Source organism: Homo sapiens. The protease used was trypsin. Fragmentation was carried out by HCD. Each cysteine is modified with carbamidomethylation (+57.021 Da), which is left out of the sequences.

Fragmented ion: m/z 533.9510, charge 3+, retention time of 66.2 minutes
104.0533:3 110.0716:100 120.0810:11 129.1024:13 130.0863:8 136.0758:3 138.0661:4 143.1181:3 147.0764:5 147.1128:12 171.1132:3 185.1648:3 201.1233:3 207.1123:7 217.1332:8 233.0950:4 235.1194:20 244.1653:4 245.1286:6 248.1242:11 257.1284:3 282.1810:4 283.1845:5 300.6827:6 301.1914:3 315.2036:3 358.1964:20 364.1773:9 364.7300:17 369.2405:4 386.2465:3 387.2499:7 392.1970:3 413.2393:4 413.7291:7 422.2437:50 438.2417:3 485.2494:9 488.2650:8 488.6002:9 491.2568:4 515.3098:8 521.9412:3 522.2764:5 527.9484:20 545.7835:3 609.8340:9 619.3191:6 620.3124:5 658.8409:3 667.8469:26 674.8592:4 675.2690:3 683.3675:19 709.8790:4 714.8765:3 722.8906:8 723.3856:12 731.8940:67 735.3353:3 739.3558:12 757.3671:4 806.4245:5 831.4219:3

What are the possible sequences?
HPFFLDDRRTPAK
Confidence in the match: 0.99
Next best: none

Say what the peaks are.
imm H = 110.0716 | y12²⁺ = 731.8940 | y7²⁺ = 422.2437 | precursor-H2O³⁺ = 527.9484 | b2 = 235.1194 | y11²⁺ = 683.3675 | y6²⁺ = 364.7300 | y1-H2O = 129.1024 | b6-H2O = 739.3558 | y12-NH3²⁺ = 723.3856 | y1 = 147.1128 | imm F = 120.0810 | b3-H2O = 364.1773 | y10²⁺ = 609.8340 | y12³⁺ isotope = 488.6002 | internal PF-CO = 217.1332 | y1-NH3 = 130.0863 | y12-H2O²⁺ = 722.8906 | y12³⁺ = 488.2650 | y7-NH3²⁺ = 413.7291 | internal PF = 245.1286 | internal PFFLD = 620.3124 | y7-H2O²⁺ = 413.2393 | y11-NH3²⁺ = 674.8592 | b6 = 757.3671 | internal PFF = 392.1970 | y2-NH3 = 201.1233 | y3 = 315.2036 | internal PFFLDD = 735.3353